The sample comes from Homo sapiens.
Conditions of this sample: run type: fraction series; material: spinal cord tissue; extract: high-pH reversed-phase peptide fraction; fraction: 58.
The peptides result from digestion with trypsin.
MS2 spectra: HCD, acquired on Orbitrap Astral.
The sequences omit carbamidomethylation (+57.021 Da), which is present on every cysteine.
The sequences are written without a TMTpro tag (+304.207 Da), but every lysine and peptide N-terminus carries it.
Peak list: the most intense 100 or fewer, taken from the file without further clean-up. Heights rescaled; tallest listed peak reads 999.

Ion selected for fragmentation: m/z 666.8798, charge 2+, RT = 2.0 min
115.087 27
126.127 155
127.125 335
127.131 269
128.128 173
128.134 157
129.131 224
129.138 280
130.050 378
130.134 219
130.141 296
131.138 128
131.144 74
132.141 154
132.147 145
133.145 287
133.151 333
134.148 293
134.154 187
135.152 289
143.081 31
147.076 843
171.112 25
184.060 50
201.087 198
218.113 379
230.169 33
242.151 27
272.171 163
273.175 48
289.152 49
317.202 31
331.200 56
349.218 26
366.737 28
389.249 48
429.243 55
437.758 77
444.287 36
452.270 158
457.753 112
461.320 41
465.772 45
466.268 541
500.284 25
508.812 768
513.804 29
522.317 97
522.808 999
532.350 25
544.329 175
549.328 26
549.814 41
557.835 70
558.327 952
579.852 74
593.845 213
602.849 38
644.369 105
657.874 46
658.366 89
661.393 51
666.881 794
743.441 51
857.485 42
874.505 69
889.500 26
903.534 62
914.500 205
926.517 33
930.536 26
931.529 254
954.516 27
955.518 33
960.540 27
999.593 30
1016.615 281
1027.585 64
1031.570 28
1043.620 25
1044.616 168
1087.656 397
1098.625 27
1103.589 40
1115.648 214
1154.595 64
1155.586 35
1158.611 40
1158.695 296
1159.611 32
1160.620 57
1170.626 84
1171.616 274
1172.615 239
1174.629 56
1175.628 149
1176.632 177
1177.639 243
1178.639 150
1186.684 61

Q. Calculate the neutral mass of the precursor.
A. 1331.745 Da, the result of (m/z minus 1.00728) times 2.

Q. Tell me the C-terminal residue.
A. Glutamine [Q].

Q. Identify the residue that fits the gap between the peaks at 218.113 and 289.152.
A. The spacing comes out at 71.039. That corresponds to alanine (A), residue mass 71.037.

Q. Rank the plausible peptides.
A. RAEVNGLAAQ
P(correct): 99%

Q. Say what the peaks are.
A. [(147.076, "y1"), (218.113, "y2"), (289.152, "y3"), (461.320, "b1"), (532.350, "b2"), (661.393, "b3"), (874.505, "b5"), (437.758, "b5²⁺"), (931.529, "b6"), (466.268, "b6²⁺"), (1044.616, "b7"), (522.808, "b7²⁺"), (1115.648, "b8"), (558.327, "b8²⁺"), (1186.684, "b9"), (593.845, "b9²⁺"), (201.087, "y2-NH3"), (644.369, "b3-NH3"), (743.441, "b4-NH3"), (857.485, "b5-NH3"), (429.243, "b5-NH3²⁺"), (914.500, "b6-NH3"), (457.753, "b6-NH3²⁺"), (1027.585, "b7-NH3"), (513.804, "b7-H2O²⁺"), (1098.625, "b8-NH3"), (549.328, "b8-H2O²⁺"), (549.814, "b8-NH3²⁺"), (903.534, "a6"), (1016.615, "a7"), (1087.656, "a8"), (1158.695, "a9"), (657.874, "precursor-H2O²⁺"), (658.366, "precursor-NH3²⁺"), (666.881, "precursor²⁺"), (115.087, "int. AA-CO"), (143.081, "int. AA"), (171.112, "int. GL"), (242.151, "int. GLA"), (126.127, "tag reporter"), (127.125, "tag reporter"), (127.131, "tag reporter"), (128.128, "tag reporter"), (128.134, "tag reporter"), (129.131, "tag reporter"), (129.138, "tag reporter"), (130.134, "tag reporter"), (130.141, "tag reporter"), (131.138, "tag reporter"), (131.144, "tag reporter"), (132.141, "tag reporter"), (132.147, "tag reporter"), (133.145, "tag reporter"), (133.151, "tag reporter"), (134.148, "tag reporter"), (134.154, "tag reporter"), (135.152, "tag reporter")]

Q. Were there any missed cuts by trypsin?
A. The sequence shows 1: after R1.

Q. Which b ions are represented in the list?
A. b1, b2, b3, b5, b6, b7, b8 and b9.

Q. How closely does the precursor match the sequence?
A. Against the calculated m/z of 666.8814, the error is -2.4 ppm.

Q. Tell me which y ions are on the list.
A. y1, y2 and y3.